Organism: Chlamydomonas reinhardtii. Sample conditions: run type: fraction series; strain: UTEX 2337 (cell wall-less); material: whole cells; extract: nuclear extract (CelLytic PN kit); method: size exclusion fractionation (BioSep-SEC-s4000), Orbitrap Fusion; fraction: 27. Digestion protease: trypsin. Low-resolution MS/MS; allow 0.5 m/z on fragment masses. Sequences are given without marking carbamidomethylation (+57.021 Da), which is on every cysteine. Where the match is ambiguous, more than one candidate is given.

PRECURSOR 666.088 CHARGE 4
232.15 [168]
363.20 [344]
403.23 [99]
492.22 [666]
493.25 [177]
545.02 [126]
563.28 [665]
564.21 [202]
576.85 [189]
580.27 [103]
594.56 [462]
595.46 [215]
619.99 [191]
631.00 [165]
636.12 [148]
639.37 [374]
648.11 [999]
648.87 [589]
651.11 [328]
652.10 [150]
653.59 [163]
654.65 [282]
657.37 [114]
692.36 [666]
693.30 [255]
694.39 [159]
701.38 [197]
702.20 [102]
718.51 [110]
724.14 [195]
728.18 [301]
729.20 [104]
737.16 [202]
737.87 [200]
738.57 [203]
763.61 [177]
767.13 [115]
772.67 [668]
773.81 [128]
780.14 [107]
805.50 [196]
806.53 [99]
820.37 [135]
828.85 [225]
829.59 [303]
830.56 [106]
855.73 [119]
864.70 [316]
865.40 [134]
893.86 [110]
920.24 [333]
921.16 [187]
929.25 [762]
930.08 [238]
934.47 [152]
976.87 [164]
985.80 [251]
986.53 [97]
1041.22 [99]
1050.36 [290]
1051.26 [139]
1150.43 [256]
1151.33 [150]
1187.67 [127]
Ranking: {"ALDSETLDKDVLTAALAELEAEMGR": 0.99}
Modifications: none | Formula: C112H189N29O43S | Monoisotopic mass: 2660.3215 Da | Explained intensity: 56% | Cleavages seen: 14 of 24 | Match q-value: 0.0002 | Species: Chlamydomonas reinhardtii | Measured neutral mass: 2660.323 Da
Peak annotations: y(2)+ 232.15 | y(3)+ 363.20 | y(7)++ 403.23 | y(4)+ 492.22 | y(4)+ M+1 493.25 | b(10)++ 545.02 | y(5)+ 563.28 | y(5)+ M+1 564.21 | b(11)++ 594.56 | y(12)++ 631.00 | b(12)++ 651.11 | y(6)+ 692.36 | y(6)+ M+1 693.30 | b(13)++ 701.38 | b(14)++ 737.16 | y(14)++ 737.87 | b(15)-H2O++ 763.61 | b(15)++ 772.67 | y(7)+ 805.50 | y(7)+ M+1 806.53 | b(16)++ 828.85 | b(17)++ 864.70 | b(18)-H2O++ 920.24 | b(18)++ 929.25 | y(8)+ 934.47 | b(19)++ 985.80 | b(20)-H2O++ 1041.22 | b(20)++ 1050.36 | b(22)++ 1150.43 | b(11)+ 1187.67